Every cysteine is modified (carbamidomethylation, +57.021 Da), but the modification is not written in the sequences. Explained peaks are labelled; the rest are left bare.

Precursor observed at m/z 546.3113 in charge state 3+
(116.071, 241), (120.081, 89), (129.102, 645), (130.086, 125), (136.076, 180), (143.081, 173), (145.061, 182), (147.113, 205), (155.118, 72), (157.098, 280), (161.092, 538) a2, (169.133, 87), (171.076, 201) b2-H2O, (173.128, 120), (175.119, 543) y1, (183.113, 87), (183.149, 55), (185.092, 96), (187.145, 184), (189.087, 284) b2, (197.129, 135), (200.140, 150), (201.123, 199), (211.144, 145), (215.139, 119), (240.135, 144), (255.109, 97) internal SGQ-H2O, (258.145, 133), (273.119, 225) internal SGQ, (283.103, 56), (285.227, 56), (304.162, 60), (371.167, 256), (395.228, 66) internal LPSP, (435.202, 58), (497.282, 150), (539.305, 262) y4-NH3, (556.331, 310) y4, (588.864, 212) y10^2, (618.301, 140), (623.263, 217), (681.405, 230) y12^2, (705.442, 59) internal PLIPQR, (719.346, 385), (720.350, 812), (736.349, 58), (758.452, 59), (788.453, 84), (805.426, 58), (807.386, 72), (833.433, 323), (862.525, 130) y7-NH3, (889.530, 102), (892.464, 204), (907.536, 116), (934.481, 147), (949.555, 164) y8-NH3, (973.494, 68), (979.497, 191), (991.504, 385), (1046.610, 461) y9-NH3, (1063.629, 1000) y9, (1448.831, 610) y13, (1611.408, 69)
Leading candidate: TSSGQLPSPLIPQRR
Posterior probability: 0.90
Precursor mass error: +3.9 ppm
Intensity explained: 40%
Bonds covered: 6 of 14
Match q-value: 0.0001
From protein: dynamin GTPase (A0A3Q0KF72)
Taxon: Schistosoma mansoni
Order taken from the database: T1-S2, G4-Q5, P7-I11, P12-R14

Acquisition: The sample under study is from Schistosoma mansoni. Recorded for this sample: material: esophageal fragment; time: adult, 45 days after mouse infection. Enzyme: trypsin.